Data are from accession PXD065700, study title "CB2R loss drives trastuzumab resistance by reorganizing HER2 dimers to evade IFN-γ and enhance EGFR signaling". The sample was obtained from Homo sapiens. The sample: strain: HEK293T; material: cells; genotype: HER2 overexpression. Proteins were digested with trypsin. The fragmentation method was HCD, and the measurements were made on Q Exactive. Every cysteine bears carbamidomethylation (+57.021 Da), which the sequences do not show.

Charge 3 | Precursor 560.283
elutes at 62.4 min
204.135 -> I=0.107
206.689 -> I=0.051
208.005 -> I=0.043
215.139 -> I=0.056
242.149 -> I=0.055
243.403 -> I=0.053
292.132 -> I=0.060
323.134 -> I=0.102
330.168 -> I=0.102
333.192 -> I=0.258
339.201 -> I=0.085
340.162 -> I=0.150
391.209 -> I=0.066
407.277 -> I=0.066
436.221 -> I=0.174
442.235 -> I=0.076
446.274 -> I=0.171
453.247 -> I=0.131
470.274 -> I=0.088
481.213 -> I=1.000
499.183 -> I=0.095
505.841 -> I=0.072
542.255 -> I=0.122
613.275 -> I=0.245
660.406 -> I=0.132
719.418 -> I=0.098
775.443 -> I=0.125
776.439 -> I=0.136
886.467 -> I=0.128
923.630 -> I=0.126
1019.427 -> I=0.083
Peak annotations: b3-NH3+ 323.134, int DTI 330.168, y2+ 333.192, int PQL 339.201, b3+ 340.162, b4-NH3+ 436.221, y3+ 446.274, b4+ 453.247, b5+ 613.275, y5+ 660.406, y6+ 775.443, y7-NH3+ 886.467, b8+ 1019.427
Proposed peptides:
#1 NPQLCYQDTILWK (99%)
Bonds covered: 7 of 12
From protein: Receptor tyrosine-protein kinase erbB-2 (ERBB2, P04626)
Protein positions: 158-170
Neutral mass: 1677.827 Da
Residues the ladder does not order: N1-Q3, Y6-Q7, T9-I10, W12-K13